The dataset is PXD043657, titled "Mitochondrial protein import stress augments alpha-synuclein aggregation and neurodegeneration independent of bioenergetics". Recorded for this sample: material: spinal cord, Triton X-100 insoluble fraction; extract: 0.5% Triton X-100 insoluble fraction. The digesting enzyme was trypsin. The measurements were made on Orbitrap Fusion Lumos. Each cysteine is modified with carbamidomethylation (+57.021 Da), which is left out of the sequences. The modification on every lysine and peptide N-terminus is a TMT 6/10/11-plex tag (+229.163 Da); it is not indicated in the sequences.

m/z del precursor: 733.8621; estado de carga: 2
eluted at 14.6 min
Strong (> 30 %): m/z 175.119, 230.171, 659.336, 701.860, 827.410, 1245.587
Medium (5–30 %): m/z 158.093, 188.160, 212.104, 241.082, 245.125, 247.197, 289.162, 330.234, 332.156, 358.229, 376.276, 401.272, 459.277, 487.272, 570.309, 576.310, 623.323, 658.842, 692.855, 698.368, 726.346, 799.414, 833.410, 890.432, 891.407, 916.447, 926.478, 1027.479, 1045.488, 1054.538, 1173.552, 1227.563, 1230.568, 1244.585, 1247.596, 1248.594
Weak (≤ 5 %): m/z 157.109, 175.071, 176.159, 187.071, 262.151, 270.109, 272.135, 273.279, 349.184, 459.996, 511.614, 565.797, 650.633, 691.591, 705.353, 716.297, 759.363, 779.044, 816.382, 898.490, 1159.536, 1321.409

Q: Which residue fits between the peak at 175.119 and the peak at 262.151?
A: Subtraction gives 87.032, which matches the residue mass of serine (S) (87.032).

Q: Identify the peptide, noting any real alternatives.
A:
1. QEM(+15.99)QEVQSSR, confident

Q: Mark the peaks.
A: y1-H2O 157.109, y1-NH3 158.093, y1 175.119, tag ion 230.171, y2-NH3 245.125, y2 262.151, a1 330.234, y3-NH3 332.156, y3 349.184, b1 358.229, a2 459.277, b2 487.272, b3-CH4SO 570.309, y5 576.310, b4-CH4SO 698.368, precursor-CH4SO²⁺ 701.860, y6 705.353, y7-NH3 816.382, b5-CH4SO 827.410, y7 833.410, b5 891.407, y8-CH4SO 916.447, b6-CH4SO 926.478, y9-CH4SO 1045.488, b7-CH4SO 1054.538

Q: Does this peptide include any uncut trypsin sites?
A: There are none.

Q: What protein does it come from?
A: Heterogeneous nuclear ribonucleoproteins A2/B1 (Hnrnpa2b1, O88569), residues 191 to 200.

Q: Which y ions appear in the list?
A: y1, y2, y3, y5, y6 and y7.

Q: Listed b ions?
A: b1, b2 and b5.